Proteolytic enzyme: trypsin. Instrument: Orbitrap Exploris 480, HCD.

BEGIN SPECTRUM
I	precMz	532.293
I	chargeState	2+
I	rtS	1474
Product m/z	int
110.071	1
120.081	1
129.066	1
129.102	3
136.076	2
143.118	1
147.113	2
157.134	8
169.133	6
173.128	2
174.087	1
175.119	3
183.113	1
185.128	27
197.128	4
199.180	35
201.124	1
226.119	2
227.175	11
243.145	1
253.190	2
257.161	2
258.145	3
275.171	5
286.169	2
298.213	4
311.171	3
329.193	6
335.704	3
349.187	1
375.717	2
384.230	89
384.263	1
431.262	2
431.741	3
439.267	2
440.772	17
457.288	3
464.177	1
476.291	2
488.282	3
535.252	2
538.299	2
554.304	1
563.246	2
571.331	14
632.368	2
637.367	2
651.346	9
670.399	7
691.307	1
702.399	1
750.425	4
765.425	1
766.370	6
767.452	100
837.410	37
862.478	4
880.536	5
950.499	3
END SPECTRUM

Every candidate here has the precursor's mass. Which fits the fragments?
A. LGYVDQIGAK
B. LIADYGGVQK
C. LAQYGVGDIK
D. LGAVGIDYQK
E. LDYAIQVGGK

Candidate B, LIADYGGVQK.

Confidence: firm, 99%
Fragment matches: 129.10 -> y1-H2O, 136.08 -> imm Y, 147.11 -> y1, 199.18 -> a2, 227.18 -> b2, 257.16 -> y2-H2O, 258.15 -> y2-NH3, 275.17 -> y2, 298.21 -> b3, 431.26 -> y4, 488.28 -> y5, 651.35 -> y6, 766.37 -> y7, 837.41 -> y8, 950.50 -> y9